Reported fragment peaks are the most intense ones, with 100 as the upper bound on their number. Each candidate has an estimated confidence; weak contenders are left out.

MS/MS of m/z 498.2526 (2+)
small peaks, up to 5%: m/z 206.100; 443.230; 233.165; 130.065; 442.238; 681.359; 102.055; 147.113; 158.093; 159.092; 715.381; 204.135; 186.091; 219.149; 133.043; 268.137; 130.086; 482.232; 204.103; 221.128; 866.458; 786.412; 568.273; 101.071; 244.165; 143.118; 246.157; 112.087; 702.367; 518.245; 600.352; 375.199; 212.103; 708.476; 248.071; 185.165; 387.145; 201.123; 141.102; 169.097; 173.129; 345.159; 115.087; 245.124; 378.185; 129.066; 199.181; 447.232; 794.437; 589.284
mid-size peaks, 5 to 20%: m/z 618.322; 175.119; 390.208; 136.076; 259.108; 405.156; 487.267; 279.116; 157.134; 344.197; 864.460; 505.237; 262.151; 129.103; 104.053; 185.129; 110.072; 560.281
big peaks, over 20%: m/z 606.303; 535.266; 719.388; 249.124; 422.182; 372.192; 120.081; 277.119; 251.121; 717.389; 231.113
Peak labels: a1 = 102.06; R-NH3 immonium = 112.09; F immonium = 120.08; C(cam) immonium = 133.04; int(LA-CO) = 157.13; y1-NH3 = 158.09; y1 = 175.12; int(LA) = 185.13; y2-NH3 = 245.12; int(C(+57.02)S) = 248.07; a2 = 249.12; b2-H2O = 259.11; y2 = 262.15; y4++ = 268.14; b2 = 277.12; int(AIC(+57.02)) = 345.16; b3-H2O = 372.19; y3-NH3 = 405.16; y3 = 422.18; b4-H2O = 443.23; y4-NH3 = 518.25; y4 = 535.27; y5 = 606.30; y6-NH3 = 702.37; y6 = 719.39; y7 = 866.46
Peptide call: EFLAIC(+57.02)SR
ID confidence: 0.99
Mass error: +0.0 ppm; Explained intensity: 66%; Backbone bonds with an ion: 7 of 7; Neutral mass: 994.491 Da; Residues the ladder does not order: none

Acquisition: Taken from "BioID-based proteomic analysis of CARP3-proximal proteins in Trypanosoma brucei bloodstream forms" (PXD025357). Sample origin: Trypanosoma brucei. Experimental condition: material: cells; time: bloodstream form. Proteolytic enzyme: trypsin. Mass spectrometer used: Q Exactive. The software merged each recognised isotope cluster into one peak at charge 1.